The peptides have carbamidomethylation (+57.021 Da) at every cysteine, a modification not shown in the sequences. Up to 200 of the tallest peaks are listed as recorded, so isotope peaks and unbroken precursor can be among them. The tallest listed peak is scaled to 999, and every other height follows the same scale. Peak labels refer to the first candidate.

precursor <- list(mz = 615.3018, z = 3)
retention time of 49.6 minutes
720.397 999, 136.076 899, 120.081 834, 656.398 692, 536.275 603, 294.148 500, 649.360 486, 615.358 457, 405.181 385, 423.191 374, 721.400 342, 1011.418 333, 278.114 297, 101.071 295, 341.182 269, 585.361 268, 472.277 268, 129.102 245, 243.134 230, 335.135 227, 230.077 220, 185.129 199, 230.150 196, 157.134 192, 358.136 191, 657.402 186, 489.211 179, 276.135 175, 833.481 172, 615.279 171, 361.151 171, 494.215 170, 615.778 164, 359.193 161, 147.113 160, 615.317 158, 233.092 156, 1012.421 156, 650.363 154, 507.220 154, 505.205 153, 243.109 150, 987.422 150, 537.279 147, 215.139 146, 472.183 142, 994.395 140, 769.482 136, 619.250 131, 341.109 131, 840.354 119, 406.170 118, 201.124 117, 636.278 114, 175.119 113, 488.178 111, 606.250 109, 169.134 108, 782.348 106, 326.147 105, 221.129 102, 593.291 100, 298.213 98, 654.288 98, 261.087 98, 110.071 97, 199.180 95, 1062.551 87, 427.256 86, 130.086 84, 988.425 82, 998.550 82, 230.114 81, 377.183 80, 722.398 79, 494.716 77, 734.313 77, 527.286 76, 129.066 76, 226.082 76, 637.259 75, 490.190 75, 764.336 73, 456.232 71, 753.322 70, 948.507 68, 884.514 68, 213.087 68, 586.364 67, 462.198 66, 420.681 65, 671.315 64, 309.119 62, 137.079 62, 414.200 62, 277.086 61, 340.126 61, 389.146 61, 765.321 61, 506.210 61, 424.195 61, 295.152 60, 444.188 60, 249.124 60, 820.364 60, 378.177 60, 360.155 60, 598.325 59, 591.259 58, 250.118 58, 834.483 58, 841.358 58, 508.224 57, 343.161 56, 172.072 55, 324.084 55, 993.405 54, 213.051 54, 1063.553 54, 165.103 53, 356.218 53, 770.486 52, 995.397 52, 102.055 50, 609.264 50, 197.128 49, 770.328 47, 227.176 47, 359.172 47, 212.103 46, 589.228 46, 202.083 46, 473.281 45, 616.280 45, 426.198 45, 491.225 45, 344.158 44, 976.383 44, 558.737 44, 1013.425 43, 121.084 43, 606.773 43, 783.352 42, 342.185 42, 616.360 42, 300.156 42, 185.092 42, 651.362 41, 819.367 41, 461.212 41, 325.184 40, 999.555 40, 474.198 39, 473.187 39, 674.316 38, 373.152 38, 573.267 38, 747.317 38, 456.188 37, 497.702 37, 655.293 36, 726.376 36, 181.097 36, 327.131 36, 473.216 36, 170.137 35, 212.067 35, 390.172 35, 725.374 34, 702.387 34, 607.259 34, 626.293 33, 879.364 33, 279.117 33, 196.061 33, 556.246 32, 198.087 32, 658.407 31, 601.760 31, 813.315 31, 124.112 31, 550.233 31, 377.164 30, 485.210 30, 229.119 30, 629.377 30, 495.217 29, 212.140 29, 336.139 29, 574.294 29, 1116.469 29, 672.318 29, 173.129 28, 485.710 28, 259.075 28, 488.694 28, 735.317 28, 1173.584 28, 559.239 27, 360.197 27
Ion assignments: 101.071: Imm-Q; 102.055: Imm-E; 120.081: Imm-F; 121.084: Imm-F isotope; 129.066: internal GA; 129.102: y1-H2O+; 130.086: y1-NH3+; 136.076: Imm-Y; 137.079: Imm-Y isotope; 147.113: y1+; 157.134: internal IA-CO; 172.072: internal NG; 185.129: internal IA; 199.180: internal LI-CO; 201.124: internal DI-CO; 202.083: internal ND-CO; 212.103: internal GAT-H2O; 215.139: internal IE-CO; 221.129: internal TF-CO; 227.176: internal LI; 229.119: internal DI; 230.077: internal ND; 230.114: internal GAT; 230.150: y2-CH4SO+; 243.109: internal QN; 243.134: internal IE; 249.124: internal TF; 250.118: a2+; 259.075: internal EM[+15.9949]-H2O; 261.087: b2-NH3+; 276.135: y2-H2O+; 277.086: internal EM[+15.9949]; 278.114: b2+; 279.117: b2+ isotope; 294.148: y2+; 295.152: y2+ isotope; 298.213: internal IAL; 300.156: internal DIA; 325.184: y5++; 335.135: b3+; 336.139: b3+ isotope; 343.161: internal NDI; 344.158: internal NGAT; 356.218: internal LIE; 358.136: internal QND; 359.172: internal TFQ-H2O; 359.193: y3-CH4SO+; 360.197: y3-CH4SO+ isotope; 377.183: internal TFQ; 378.177: a4+; 389.146: b4-NH3+; 390.172: internal IEM[+15.9949]; 405.181: y3-H2O+; 406.170: b4+; 414.200: internal NDIA; 423.191: y3+; 424.195: y3+ isotope; 427.256: internal ALIE; 472.277: y4-CH4SO+; 473.281: y4-CH4SO+ isotope; 489.211: b5-H2O+; 490.190: b5-NH3+; 491.225: internal TFQN; 505.205: internal FQND; 506.210: internal FQND isotope; 507.220: b5+; 508.224: b5+ isotope; 536.275: y4+; 537.279: y4+ isotope; 585.361: y5-CH4SO+; 586.364: y5-CH4SO+ isotope; 626.293: a6+; 636.278: b6-H2O+; 637.259: b6-NH3+; 649.360: y5+; 650.363: y5+ isotope; 651.362: y5+ 2nd isotope; 654.288: b6+; 655.293: b6+ isotope; 656.398: y6-CH4SO+; 657.402: y6-CH4SO+ isotope; 658.407: y6-CH4SO+ 2nd isotope; 702.387: y6-H2O+; 720.397: y6+; 721.400: y6+ isotope; 722.398: y6+ 2nd isotope; 764.336: b7-H2O+; 765.321: b7-NH3+; 769.482: y7-CH4SO+; 770.486: y7-CH4SO+ isotope; 782.348: b7+; 783.352: b7+ isotope; 833.481: y7+; 834.483: y7+ isotope; 879.364: b8-NH3+; 884.514: y8-CH4SO+; 948.507: y8+; 993.405: b9-H2O+; 994.395: b9-NH3+; 995.397: b9-NH3+ isotope; 998.550: y9-CH4SO+; 999.555: y9-CH4SO+ isotope; 1011.418: b9+; 1012.421: b9+ isotope; 1013.425: b9+ 2nd isotope; 1062.551: y9+; 1063.553: y9+ isotope; 1173.584: y10-NH3+
Potential peptides:
1) YNGATFQNDIALIEM[+15.9949]K: 0.99
Theoretical neutral mass: 1842.8822 Da; Matched intensity: 71%; From protein: Complement factor I (Cfi, Q61129); Location: 441-456; Protein's organism: Mus musculus; Residues the ladder does not order: Y1-N2

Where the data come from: Biological source: Mus musculus. Aged female mice were fed a high-fat diet with angiotensin II infusion to model HFpEF, then treated with semaglutide, vehicle or pair feeding, and compared with chow controls. Left ventricle and plasma proteomes were measured. Sample details: material: blood plasma. Enzymatic digestion was performed using trypsin. Peptides were fragmented with HCD.